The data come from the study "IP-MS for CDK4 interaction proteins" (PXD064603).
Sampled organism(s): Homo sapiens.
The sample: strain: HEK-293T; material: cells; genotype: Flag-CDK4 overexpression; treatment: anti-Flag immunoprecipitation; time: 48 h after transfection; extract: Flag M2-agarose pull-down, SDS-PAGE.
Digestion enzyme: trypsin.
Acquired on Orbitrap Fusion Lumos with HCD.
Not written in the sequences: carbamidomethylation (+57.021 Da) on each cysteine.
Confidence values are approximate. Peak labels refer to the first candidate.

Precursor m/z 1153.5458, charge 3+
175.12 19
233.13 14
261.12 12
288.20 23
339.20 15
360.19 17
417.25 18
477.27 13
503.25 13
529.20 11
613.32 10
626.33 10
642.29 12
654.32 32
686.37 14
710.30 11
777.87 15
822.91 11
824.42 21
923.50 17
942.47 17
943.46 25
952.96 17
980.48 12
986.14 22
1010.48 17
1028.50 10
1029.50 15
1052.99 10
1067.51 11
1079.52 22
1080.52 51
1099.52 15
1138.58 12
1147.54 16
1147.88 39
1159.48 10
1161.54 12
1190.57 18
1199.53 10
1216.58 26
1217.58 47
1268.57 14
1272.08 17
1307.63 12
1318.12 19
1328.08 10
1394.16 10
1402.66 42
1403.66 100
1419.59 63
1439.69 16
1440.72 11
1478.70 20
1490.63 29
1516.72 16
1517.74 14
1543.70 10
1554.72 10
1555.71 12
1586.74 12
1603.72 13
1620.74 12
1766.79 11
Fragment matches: 175.12 (y1 +R), 288.20 (y2 +L), 417.25 (y3 +E), 943.46 (y7), 1080.52 (y8 +H), 1217.58 (y9 +H), 1403.66 (y10 +W), 1516.72 (y11 +I), 822.91 (y12^2+ +K), 952.96 (y14^2+ +ME), 1010.48 (y15^2+ +D), 1268.57 (y19^2+), 1478.70 (y23^2+), 261.12 (b2 +YP), 503.25 (b4 +IE), 923.50 (b8), 1138.58 (b10 +TN), 1439.69 (b12 +WD), 1554.72 (b13 +D), 777.87 (b13^2+), 1028.50 (b17^2+), 1307.63 (b11-NH3), 654.32 (b11-NH3^2+), 233.13 (a2), 1147.54 (precursor-H2O^3+), 1147.88 (precursor-NH3^3+)
Candidates:
* YPIEHGIITNWDDMEKIWHHTFYN[+0.9840]ELR, good, 95%
Mods: deamidation on N24; Formula: C160H224N40O45S; Matched intensity: 49%; Bond coverage: 15 of 26; Residues the ladder does not order: Y1-P2, I3-E4, H5-I8, T9-N10, W11-D12, M14-E15, T21-N24